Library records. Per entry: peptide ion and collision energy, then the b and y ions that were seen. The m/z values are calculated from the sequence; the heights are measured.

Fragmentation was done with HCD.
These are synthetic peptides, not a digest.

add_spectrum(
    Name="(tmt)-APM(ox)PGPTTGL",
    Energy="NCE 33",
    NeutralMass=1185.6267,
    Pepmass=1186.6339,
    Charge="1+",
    ms2=[(642.35, 100, "y7"), (301.21, 31, "b1"), (545.29, 28, "y6"), (886.43, 15, "y9"), (488.27, 14, "y5"), (398.26, 8, "b2"), (699.37, 6, "b5"), (290.17, 2, "y3"), (897.47, 2, "b7"), (998.52, 2, "b8"), (789.38, 1, "y8"), (796.42, 1, "b6")]
)

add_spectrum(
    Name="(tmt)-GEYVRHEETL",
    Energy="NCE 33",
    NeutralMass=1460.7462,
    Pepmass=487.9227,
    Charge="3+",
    ms2=[(615.31, 100, "b8^2"), (486.27, 43, "b6^2"), (550.79, 42, "b7^2"), (665.83, 32, "b9^2"), (132.10, 29, "y1"), (233.15, 29, "y2"), (417.74, 21, "b5^2"), (416.23, 9, "b2"), (579.30, 6, "b3"), (678.37, 2, "b4"), (834.47, 2, "b5"), (784.39, 1, "y6")]
)

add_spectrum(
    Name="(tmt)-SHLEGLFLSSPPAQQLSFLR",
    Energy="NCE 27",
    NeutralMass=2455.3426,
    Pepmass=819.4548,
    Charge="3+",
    ms2=[(578.83, 100, "y10^2"), (507.28, 64, "b7^2"), (433.75, 45, "b6^2"), (1156.65, 37, "y10"), (563.83, 29, "b8^2"), (377.21, 17, "b5^2"), (607.34, 12, "b9^2"), (866.49, 12, "b6"), (1059.59, 12, "y9"), (1330.71, 9, "y12"), (622.34, 7, "y11^2"), (1243.68, 7, "y11"), (1013.56, 6, "b7"), (530.30, 5, "y9^2"), (650.86, 5, "b10^2"), (1300.71, 5, "b10"), (1126.65, 4, "b8"), (175.12, 3, "y1"), (522.30, 3, "y4"), (696.39, 3, "b4"), (753.41, 3, "b5"), (763.45, 3, "y6"), (1213.68, 3, "b9"), (348.70, 2, "b4^2"), (435.27, 2, "y3"), (567.35, 2, "b3"), (635.39, 2, "y5"), (699.38, 2, "b11^2"), (891.50, 2, "y7"), (1443.80, 2, "y13"), (288.20, 1, "y2"), (454.26, 1, "b2"), (722.40, 1, "y13^2"), (962.54, 1, "y8"), (968.03, 1, "b16^2")]
)